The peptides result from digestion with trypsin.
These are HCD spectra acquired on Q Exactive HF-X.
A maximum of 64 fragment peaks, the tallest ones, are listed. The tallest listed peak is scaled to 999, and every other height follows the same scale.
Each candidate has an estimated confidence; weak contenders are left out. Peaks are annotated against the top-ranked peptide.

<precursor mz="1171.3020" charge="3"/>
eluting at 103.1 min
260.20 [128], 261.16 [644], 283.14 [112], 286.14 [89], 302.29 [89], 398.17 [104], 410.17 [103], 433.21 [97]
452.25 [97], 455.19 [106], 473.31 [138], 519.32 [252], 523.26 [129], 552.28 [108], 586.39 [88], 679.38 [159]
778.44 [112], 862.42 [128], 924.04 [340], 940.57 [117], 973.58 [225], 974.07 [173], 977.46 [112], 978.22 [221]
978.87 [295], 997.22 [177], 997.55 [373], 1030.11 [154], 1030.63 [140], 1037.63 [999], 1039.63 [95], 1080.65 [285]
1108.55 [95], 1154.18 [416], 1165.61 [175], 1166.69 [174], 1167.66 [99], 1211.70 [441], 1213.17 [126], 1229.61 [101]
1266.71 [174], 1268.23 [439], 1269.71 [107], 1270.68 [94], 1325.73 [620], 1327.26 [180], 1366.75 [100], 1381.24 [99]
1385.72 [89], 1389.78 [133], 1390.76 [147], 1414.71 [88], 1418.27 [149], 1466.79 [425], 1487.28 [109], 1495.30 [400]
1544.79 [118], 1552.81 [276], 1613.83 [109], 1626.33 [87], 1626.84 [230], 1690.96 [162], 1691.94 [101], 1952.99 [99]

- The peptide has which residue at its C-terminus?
  That is lysine (K).

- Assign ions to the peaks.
  260.20 = y2, 473.31 = y4, 586.39 = y5, 940.57 = y9, 1037.63 = y10, 519.32 = y10++, 1166.69 = y11, 1690.96 = y17, 924.04 = y18++, 973.58 = y19++, 1030.11 = y20++, 1080.65 = y21++, 1154.18 = y22++, 1211.70 = y23++, 1268.23 = y24++, 1325.73 = y25++, 1389.78 = y26++, 1418.27 = y27++, 1466.79 = y28++, 1495.30 = y29++, 1552.81 = y30++, 261.16 = b2, 523.26 = b4, 862.42 = b8, 1385.72 = b26++, 1626.84 = b31++, 1381.24 = y26-NH3++, 1229.61 = b23-NH3++, 1165.61 = precursor-NH3+++, 283.14 = PGQ internal, 398.17 = PGQD internal, 410.17 = FFD internal, 452.25 = PPTGV internal

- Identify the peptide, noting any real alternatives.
  LFFDGPGQDLDFTIVRPGGLTVEPPTGVINVIK, 99%